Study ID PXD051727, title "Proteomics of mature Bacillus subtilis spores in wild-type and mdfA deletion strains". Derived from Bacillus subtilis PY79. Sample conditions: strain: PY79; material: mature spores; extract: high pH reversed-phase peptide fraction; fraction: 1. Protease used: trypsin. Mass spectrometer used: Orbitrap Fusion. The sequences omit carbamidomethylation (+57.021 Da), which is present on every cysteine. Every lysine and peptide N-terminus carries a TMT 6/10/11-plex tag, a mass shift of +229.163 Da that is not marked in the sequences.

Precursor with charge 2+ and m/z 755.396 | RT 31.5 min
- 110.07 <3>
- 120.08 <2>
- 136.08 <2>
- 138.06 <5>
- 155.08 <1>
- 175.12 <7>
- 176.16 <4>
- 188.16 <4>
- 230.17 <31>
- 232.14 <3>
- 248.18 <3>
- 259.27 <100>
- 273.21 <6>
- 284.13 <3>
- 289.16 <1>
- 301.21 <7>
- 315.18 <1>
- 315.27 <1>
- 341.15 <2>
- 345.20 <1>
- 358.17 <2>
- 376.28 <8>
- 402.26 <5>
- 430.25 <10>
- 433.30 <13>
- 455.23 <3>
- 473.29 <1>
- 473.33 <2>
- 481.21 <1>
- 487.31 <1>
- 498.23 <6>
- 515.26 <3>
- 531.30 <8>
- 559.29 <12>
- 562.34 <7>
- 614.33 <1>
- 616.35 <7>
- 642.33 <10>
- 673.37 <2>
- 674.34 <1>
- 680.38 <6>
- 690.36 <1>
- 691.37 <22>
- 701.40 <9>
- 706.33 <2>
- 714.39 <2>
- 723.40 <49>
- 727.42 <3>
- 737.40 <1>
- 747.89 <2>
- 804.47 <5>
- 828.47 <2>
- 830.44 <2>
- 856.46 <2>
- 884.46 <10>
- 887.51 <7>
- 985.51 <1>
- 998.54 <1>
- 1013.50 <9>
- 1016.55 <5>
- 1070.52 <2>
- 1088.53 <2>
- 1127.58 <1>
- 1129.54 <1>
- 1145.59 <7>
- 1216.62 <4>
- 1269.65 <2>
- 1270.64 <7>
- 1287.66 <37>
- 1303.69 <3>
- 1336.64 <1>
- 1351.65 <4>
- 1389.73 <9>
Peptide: AEEM[Oxidation]IEEGK
Estimated probability: 99%
Formula: C58[13C]8H110N12[15N]2O23S
Explained intensity: 42%
Bonds covered: 7 of 8
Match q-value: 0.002
Order taken from the database: I5-E6
Ions assigned: 723.40 [p-CH4SO++]; 230.17 [tag ion]; 433.30 [y2+]; 559.29 [b3+]; 884.46 [b6-CH4SO+]; 430.25 [b2+]; 642.33 [b4-CH4SO+]; 1013.50 [b7-CH4SO+]; 376.28 [y1+]; 531.30 [a3+]; 301.21 [b1+]; 562.34 [y3+]; 887.51 [y6-CH4SO+]; 1145.59 [y8-CH4SO+]; 273.21 [a1+]; 1016.55 [y7-CH4SO+]; 402.26 [a2+]; 804.47 [y5+]; 1070.52 [b8-CH4SO+]; 706.33 [b4+]; 673.37 [y4-H2O+]